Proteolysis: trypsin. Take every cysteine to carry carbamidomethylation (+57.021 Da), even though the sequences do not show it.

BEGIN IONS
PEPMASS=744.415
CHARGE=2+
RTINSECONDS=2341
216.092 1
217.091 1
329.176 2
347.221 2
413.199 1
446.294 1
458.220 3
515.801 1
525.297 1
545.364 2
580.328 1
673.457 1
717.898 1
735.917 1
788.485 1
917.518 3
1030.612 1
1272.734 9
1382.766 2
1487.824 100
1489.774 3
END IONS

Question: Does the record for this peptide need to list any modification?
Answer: No.

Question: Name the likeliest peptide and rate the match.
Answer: SQLELEDKVVSIK
P(correct): 0.99
Competing matches: nothing close

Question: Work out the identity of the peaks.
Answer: 329.176 = b(3); 347.221 = y(3); 446.294 = y(4); 458.220 = b(4); 515.801 = y(9)^2+; 545.364 = y(5); 580.328 = y(10)^2+; 673.457 = y(6); 788.485 = y(7); 917.518 = y(8); 1030.612 = y(9); 1272.734 = y(11); 1382.766 = y(12)-H2O; 1487.824 = precursor

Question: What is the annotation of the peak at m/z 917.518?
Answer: It is y(8) at m/z 917.518: the last 8 residues (EDKVVSIK), charge 1+.